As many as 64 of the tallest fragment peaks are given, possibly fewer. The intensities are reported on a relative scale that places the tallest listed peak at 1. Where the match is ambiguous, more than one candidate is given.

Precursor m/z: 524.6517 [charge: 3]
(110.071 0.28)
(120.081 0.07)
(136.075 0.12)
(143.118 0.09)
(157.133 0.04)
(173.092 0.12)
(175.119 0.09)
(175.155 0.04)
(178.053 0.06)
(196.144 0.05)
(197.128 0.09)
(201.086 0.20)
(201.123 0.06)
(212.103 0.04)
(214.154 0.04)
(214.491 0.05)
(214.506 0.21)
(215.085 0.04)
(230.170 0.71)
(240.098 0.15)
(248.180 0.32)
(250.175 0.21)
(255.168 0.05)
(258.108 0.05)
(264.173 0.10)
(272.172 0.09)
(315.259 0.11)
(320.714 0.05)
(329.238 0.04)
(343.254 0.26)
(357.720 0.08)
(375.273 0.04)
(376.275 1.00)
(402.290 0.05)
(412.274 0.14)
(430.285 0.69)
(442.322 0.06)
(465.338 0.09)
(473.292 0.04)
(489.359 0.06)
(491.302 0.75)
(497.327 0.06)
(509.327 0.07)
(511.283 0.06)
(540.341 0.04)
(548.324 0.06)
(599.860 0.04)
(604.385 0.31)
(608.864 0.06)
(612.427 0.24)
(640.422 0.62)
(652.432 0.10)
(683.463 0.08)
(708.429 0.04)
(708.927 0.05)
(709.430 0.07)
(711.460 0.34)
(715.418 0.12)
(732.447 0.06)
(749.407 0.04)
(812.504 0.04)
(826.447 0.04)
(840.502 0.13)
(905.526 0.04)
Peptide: [+229.1629]-LSPIAEQLDK[+229.1629]
Certainty: confident
Formula: C65[13C]8H124N14[15N]2O21 | Monoisotopic mass: 1570.9336 Da | Mass error: -0.2 ppm | Intensity explained: 66% | Cleavages seen: 8 of 9 | Measured neutral mass: 1570.933 Da | Stretches of unproven order: P3-I4
Peak assignments:
376.275 → y1
491.302 → y2
604.385 → y3
732.447 → y4
343.254 → b1
430.285 → b2
640.422 → b4
711.460 → b5
840.502 → b6
473.292 → y2-H2O
715.418 → y4-NH3
357.720 → y4-H2O 2+
412.274 → b2-H2O
509.327 → b3-H2O
315.259 → a1
402.290 → a2
612.427 → a4
683.463 → a5
812.504 → a6
173.092 → internal-AE-CO
201.086 → internal-AE
240.098 → internal-EQ-H2O
258.108 → internal-EQ
230.170 → tag ion

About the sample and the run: Enzyme: trypsin.